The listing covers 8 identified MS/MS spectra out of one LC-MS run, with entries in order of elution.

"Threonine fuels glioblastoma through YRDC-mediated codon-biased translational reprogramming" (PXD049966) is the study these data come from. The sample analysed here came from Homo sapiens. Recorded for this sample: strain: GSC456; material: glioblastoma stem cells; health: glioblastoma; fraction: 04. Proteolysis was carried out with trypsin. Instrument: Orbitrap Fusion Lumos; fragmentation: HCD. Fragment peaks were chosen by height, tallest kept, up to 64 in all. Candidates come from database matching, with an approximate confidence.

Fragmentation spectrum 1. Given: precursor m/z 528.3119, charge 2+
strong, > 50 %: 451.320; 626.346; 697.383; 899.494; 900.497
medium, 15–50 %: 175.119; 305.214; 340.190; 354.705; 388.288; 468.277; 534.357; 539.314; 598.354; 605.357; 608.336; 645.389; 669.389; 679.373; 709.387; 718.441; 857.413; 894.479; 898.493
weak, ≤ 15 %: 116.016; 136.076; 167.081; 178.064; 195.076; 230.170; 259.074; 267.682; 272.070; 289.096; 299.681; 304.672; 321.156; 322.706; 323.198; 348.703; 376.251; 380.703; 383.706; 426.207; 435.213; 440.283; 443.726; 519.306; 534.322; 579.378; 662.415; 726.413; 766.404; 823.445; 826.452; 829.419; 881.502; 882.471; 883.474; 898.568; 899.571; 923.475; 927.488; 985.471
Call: (tmtpro)-AASAIYR
Confidence in the match: high
Mass error: -0.3 ppm
Explained intensity: 10%
Backbone bonds with an ion: 5 of 6
Precursor neutral mass: 1054.609 Da
Stretches of unproven order: A2-S3
What each peak is:
  136.076 imm(Y)
  175.119 y1
  305.214 whole tag
  321.156 y2-NH3
  376.251 b1
  519.306 prec-H2O++
  534.322 b3
  605.357 b4
  718.441 b5
  881.502 b6

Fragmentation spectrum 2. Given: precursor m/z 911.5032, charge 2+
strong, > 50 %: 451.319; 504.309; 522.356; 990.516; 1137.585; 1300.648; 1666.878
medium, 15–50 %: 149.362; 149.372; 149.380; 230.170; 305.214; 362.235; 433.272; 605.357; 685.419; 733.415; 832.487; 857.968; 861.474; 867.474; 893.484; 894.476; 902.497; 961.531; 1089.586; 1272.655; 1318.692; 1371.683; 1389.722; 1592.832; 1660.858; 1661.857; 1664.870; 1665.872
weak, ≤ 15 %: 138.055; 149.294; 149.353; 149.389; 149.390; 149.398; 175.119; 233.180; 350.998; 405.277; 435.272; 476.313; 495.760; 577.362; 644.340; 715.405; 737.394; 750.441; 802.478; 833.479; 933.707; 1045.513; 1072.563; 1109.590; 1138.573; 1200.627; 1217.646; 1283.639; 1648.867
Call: (tmtpro)-GAATQQEFYAK(tmtpro)
Confidence in the match: very high
Mass error: +0.0 ppm
Explained intensity: 57%
Backbone bonds with an ion: 10 of 10
Precursor neutral mass: 1820.992 Da
Stretches of unproven order: none
What each peak is:
  305.214 whole tag
  362.235 b1
  405.277 a2
  433.272 b2
  451.319 y1
  476.313 a3
  504.309 b3
  522.356 y2
  577.362 a4
  605.357 b4
  685.419 y3
  715.405 b5-H2O
  733.415 b5
  832.487 y4
  833.479 a6
  861.474 b6
  902.497 prec-H2O++
  961.531 y5
  990.516 b7
  1072.563 y6-NH3
  1089.586 y6
  1109.590 a8
  1137.585 b8
  1200.627 y7-NH3
  1217.646 y7
  1272.655 a9
  1300.648 b9
  1318.692 y8
  1371.683 b10
  1389.722 y9

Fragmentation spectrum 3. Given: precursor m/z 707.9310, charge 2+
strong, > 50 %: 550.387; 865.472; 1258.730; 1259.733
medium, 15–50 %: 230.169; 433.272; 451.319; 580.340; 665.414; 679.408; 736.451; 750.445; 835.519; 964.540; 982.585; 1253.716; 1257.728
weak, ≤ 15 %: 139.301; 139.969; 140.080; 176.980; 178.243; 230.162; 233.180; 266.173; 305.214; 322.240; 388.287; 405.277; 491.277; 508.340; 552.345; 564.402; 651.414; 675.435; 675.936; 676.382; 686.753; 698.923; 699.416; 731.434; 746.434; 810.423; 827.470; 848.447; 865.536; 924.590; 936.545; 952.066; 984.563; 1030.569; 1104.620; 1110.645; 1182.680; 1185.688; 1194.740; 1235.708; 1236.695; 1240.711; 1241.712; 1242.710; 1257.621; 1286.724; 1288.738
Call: (tmtpro)-QFVADVK(tmtpro)
Confidence in the match: very high
Mass error: -0.2 ppm
Explained intensity: 56%
Backbone bonds with an ion: 6 of 6
Precursor neutral mass: 1413.847 Da
Stretches of unproven order: none
What each peak is:
  305.214 whole tag
  405.277 a1
  433.272 b1
  451.319 y1
  550.387 y2
  552.345 a2
  580.340 b2
  651.414 a3
  665.414 y3
  679.408 b3
  698.923 prec-H2O++
  699.416 prec-NH3++
  736.451 y4
  750.445 b4
  835.519 y5
  848.447 b5-NH3
  865.472 b5
  936.545 a6
  964.540 b6
  982.585 y6

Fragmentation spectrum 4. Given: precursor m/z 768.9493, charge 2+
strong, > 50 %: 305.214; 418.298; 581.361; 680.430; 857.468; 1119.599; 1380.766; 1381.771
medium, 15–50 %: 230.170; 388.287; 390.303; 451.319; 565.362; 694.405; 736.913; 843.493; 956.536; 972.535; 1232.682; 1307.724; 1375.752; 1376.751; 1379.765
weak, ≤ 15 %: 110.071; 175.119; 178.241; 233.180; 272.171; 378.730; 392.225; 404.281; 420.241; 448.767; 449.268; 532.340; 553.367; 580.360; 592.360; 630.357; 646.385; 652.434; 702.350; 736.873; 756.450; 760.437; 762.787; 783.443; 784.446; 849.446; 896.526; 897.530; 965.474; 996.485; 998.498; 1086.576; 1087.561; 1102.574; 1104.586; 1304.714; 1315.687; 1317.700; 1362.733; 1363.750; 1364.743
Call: (tmtpro)-IYVYENK(tmtpro)
Confidence in the match: very high
Mass error: -0.3 ppm
Explained intensity: 49%
Backbone bonds with an ion: 6 of 6
Precursor neutral mass: 1535.884 Da
Stretches of unproven order: none
What each peak is:
  305.214 whole tag
  390.303 a1
  418.298 b1
  451.319 y1
  553.367 a2
  565.362 y2
  581.361 b2
  652.434 a3
  680.430 b3
  694.405 y3
  760.437 prec-NH3++
  843.493 b4
  857.468 y4
  956.536 y5
  972.535 b5
  1086.576 b6
  1102.574 y6-NH3
  1119.599 y6

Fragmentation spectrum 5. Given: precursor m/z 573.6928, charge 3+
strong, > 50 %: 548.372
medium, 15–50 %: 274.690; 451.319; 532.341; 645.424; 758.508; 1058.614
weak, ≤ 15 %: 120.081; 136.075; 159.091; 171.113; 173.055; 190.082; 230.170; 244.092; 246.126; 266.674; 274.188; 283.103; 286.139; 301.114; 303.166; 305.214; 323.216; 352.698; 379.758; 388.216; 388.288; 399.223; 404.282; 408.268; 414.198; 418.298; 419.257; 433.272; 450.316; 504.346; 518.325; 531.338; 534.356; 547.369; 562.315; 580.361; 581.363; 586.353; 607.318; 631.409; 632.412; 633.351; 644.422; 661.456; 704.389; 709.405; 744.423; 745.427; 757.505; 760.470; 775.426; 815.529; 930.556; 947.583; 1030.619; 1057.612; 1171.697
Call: (tmtpro)-QVLLGDQIPK(tmtpro)
Confidence in the match: very high
Mass error: -1.3 ppm
Explained intensity: 76%
Backbone bonds with an ion: 9 of 9
Precursor neutral mass: 1718.057 Da
Stretches of unproven order: none
What each peak is:
  171.113 LG internal
  173.055 GD internal
  244.092 DQ internal
  274.690 y2++
  286.139 LGD internal
  301.114 GDQ internal
  305.214 whole tag
  399.223 LLGD internal
  414.198 LGDQ internal
  433.272 b1
  451.319 y1
  504.346 a2
  532.341 b2
  548.372 y2
  645.424 b3
  661.456 y3
  758.508 b4
  815.529 b5
  930.556 b6
  1030.619 a7
  1057.612 y7-NH3
  1058.614 b7
  1171.697 b8

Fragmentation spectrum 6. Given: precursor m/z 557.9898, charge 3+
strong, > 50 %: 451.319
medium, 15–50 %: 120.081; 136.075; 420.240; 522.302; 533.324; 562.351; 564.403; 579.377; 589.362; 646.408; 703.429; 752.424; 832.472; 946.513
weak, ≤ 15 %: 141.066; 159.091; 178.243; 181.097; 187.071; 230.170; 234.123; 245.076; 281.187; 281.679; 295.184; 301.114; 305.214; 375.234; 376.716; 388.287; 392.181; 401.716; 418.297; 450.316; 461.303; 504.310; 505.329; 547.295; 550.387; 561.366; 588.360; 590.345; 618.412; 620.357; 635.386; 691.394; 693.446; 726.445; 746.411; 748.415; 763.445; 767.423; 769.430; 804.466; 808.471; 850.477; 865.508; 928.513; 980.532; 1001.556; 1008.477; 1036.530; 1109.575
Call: (tmtpro)-DLLGENFQK(tmtpro)
Confidence in the match: very high
Mass error: -0.8 ppm
Explained intensity: 50%
Backbone bonds with an ion: 8 of 8
Precursor neutral mass: 1670.948 Da
Stretches of unproven order: none
What each peak is:
  120.081 imm(F)
  187.071 GE internal
  281.679 y2-NH3++
  301.114 GEN internal
  305.214 whole tag
  420.240 b1
  451.319 y1
  505.329 a2
  533.324 b2
  561.366 y2-H2O
  562.351 y2-NH3
  579.377 y2
  618.412 a3
  646.408 b3
  703.429 b4
  726.445 y3
  832.472 b5
  946.513 b6

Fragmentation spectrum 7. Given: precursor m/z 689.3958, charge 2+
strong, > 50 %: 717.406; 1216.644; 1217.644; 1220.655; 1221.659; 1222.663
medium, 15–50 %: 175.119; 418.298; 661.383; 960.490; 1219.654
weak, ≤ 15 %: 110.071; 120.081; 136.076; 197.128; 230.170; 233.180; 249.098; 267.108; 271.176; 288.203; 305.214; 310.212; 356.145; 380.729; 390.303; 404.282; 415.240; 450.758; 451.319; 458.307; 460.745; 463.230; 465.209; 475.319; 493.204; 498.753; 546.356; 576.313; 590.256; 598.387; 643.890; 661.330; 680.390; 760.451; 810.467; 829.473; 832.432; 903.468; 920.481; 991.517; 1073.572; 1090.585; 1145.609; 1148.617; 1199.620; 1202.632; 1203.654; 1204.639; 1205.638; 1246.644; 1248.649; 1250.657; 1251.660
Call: (tmtpro)-LGADVC(cam)AVLR
Confidence in the match: very high
Mass error: -0.0 ppm
Explained intensity: 32%
Backbone bonds with an ion: 9 of 9
Precursor neutral mass: 1376.777 Da
Stretches of unproven order: none
What each peak is:
  175.119 y1
  271.176 y2-NH3
  288.203 y2
  305.214 whole tag
  390.303 a1
  418.298 b1
  458.307 y4
  475.319 b2
  546.356 b3
  661.383 b4
  680.390 prec-H2O++
  717.406 y6
  760.451 b5
  832.432 y7
  903.468 y8
  920.481 b6
  960.490 y9
  991.517 b7
  1090.585 b8

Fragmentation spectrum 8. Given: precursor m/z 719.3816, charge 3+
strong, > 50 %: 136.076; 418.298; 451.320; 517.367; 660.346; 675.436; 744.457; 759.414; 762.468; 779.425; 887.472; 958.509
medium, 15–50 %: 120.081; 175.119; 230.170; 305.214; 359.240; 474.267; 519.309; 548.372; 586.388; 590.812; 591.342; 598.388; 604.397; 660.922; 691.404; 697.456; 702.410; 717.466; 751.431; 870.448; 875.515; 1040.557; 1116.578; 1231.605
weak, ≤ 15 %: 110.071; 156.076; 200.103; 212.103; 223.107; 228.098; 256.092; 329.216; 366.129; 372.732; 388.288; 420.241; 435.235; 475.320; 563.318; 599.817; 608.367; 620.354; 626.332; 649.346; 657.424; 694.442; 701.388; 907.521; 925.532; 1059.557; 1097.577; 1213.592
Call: (tmtpro)-LVSASYDGTAQVWDALR
Confidence in the match: very high
Mass error: -0.2 ppm
Explained intensity: 62%
Backbone bonds with an ion: 15 of 16
Precursor neutral mass: 2155.123 Da
Stretches of unproven order: A15-L16
What each peak is:
  136.076 imm(Y)
  175.119 y1
  200.103 AQ internal
  305.214 whole tag
  359.240 y3
  366.129 SYD internal
  418.298 b1
  435.235 y7-H2O++
  474.267 y4
  517.367 b2
  586.388 b3-H2O
  604.397 b3
  657.424 b4-H2O
  660.346 y5
  675.436 b4
  744.457 b5-H2O
  759.414 y6
  762.468 b5
  870.448 y7-NH3
  887.472 y7
  907.521 b6-H2O
  925.532 b6
  958.509 y8
  1040.557 b7
  1059.557 y9
  1097.577 b8
  1116.578 y10
  1213.592 y11-H2O
  1231.605 y11